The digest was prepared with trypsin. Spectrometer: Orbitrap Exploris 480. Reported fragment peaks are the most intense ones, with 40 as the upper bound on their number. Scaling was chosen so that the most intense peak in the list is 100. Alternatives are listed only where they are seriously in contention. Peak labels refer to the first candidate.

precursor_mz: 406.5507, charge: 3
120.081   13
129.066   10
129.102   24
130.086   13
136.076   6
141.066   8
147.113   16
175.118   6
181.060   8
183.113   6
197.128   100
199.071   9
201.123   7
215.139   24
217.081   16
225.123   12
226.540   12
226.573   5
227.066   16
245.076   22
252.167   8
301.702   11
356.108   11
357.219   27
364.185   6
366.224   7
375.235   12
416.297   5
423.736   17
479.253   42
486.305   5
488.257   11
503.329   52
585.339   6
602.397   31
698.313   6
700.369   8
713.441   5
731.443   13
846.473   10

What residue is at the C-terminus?
It is lysine (K).

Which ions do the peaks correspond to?
y1: 147.113
y3: 416.297
y4: 503.329
y4^2+: 252.167
y5: 602.397
y5^2+: 301.702
y6: 731.443
y6^2+: 366.224
y7: 846.473
y7^2+: 423.736
y8^2+: 488.257
y1-H2O: 129.102
y1-NH3: 130.086
y4-NH3: 486.305
y6-H2O^2+: 357.219
y8-H2O^2+: 479.253
b2-H2O: 225.123
a2: 215.139
ED-CO internal: 217.081
ED-H2O internal: 227.066
ED internal: 245.076

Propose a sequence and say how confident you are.
* ELEDEVSRLK (prob. 99%)